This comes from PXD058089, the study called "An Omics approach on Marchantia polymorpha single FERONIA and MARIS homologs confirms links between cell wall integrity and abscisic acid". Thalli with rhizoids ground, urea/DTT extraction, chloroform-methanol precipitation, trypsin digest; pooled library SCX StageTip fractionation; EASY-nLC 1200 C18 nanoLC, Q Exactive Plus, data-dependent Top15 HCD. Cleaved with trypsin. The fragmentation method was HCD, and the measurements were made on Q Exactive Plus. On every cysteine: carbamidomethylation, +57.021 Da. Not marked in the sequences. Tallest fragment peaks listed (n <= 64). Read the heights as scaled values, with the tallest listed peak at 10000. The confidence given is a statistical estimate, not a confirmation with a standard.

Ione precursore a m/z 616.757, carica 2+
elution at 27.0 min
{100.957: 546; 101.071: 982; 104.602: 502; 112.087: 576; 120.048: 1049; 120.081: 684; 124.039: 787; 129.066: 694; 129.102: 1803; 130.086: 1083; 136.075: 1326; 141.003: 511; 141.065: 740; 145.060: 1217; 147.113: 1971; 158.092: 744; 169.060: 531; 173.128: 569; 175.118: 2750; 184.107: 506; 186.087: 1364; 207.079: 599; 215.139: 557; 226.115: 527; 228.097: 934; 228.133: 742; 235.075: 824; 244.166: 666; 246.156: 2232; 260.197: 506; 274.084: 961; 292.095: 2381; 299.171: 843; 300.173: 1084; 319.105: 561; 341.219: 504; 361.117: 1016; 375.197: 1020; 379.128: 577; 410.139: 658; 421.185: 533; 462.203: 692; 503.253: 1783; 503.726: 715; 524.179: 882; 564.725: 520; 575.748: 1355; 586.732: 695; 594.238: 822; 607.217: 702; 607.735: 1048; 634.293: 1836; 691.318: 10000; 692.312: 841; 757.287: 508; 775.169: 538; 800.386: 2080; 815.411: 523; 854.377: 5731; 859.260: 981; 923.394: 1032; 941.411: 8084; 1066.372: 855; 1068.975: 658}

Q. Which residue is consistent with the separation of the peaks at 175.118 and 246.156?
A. The distance between the peaks is 71.038, which fits the residue mass of alanine (A), 71.037.

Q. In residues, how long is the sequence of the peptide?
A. Length: 11 residues.

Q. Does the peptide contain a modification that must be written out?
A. Yes, it has oxidation on M3.

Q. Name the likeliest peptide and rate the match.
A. SGM[Oxidation]SYGMQEAR
How sure: 0.99
Runners-up: nothing close

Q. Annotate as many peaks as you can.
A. 101.07: imm. Q; 112.09: imm. R-NH3; 136.08: imm. Y; 145.06: b2; 158.09: y1-NH3; 175.12: y1; 207.08: int. M[Oxidation]S-CO; 228.10: b3-CH4SO; 235.08: int. M[Oxidation]S; 246.16: y2; 274.08: b3-H2O; 292.10: b3; 361.12: b4-H2O; 375.20: y3; 379.13: b4; 462.20: y8-H2O 2+; 503.25: y4; 524.18: b5-H2O; 564.73: y10-NH3 2+; 634.29: y5; 691.32: y6; 854.38: y7; 923.39: y8-H2O; 941.41: y8

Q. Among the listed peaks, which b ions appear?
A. b2, b3 and b4.

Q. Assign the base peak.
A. At m/z 691.318: y6, corresponding to the last 6 residues (GMQEAR), charge 1+.

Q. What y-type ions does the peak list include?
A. y1, y2, y3, y4, y5, y6, y7 and y8.